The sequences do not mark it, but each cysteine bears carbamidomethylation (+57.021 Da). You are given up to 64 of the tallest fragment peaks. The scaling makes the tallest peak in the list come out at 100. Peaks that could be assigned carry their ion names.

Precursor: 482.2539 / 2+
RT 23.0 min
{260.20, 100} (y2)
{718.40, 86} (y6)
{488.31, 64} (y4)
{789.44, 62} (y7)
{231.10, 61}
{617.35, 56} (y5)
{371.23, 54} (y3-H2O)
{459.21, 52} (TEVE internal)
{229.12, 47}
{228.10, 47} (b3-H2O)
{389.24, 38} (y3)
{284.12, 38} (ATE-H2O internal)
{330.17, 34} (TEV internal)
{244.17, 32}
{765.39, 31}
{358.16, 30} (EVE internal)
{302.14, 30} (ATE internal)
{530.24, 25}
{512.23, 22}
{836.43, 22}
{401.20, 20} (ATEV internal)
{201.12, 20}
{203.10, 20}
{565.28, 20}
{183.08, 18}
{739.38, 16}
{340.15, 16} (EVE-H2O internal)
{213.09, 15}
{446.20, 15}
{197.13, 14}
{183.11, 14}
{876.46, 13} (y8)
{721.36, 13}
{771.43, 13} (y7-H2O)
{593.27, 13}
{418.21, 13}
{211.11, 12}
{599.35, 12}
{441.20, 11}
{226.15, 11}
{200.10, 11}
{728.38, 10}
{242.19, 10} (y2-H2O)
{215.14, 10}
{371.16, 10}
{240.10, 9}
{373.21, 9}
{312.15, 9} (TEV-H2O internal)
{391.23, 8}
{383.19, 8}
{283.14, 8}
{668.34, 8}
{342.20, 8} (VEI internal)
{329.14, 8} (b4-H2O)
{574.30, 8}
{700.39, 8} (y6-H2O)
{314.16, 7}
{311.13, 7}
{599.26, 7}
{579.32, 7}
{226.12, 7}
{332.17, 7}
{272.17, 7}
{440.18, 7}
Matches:
#1 SSATEVEIK (very high)
PTMs: none | Formula: C40H70N10O17 | Error: +1.3 ppm | Share of listed intensity explained: 56% | Bonds covered: 7 of 8 | Source protein: Dynein heavy chain (LMXM_33_3880, E9B5I1) | Protein positions: 3772-3780 | Protein's organism: Leishmania mexicana

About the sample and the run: The sample under study is from Leishmania mexicana MHOM/GT/2001/U1103. Sample details: strain: MHOM/GT/2001/U1103 Cas9 T7; material: flagellar skeletons (axonemes) of promastigotes; genotype: parental (Cas9 T7); extract: detergent- and salt-insoluble flagellar skeleton fraction. The protein sample was treated with trypsin for digestion. These are HCD spectra acquired on Q Exactive.